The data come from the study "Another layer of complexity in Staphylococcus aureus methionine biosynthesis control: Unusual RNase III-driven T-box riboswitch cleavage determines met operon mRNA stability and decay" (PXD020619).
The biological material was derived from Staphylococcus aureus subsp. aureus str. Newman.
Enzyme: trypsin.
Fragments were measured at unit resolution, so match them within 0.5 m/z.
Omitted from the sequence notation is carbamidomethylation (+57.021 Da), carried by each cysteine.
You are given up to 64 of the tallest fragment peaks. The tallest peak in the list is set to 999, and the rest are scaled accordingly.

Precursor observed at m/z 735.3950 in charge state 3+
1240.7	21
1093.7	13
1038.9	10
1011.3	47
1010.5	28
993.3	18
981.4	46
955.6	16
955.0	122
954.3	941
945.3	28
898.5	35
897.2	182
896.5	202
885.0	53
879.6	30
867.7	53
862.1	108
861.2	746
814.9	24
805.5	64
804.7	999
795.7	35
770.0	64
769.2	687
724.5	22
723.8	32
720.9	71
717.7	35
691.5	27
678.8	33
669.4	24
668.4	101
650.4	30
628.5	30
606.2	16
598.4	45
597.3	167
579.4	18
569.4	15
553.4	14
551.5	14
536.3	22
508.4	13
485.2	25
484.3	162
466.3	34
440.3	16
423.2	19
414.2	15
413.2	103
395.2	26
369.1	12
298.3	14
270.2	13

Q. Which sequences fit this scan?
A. [Delta:H(2)C(2)]-TGIDALAPALGSVHGPYKGEPK
Probability: 85%
Runners-up: none

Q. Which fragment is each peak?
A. {"395.2": "b4-H2O", "413.2": "b4", "414.2": "b4+i", "466.3": "b5-H2O", "484.3": "b5", "485.2": "b5+i", "597.3": "b6", "598.4": "b6+i", "628.5": "y12^2", "650.4": "b7-H2O", "668.4": "b7", "669.4": "b7+i", "769.2": "y15^2", "804.7": "y16^2", "814.9": "b17-H2O^2", "861.2": "y17^2", "896.5": "y18^2", "954.3": "y19^2", "1010.5": "y20^2"}

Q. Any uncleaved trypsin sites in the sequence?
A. Yes, 1: after K18.

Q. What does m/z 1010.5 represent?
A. m/z 1010.5 represents y20^2, namely the last 20 residues (IDALAPALGSVHGPYKGEPK), charge 2+.

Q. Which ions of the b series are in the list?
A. b4, b5, b6 and b7.

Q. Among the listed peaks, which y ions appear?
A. y12, y15, y16, y17, y18, y19 and y20.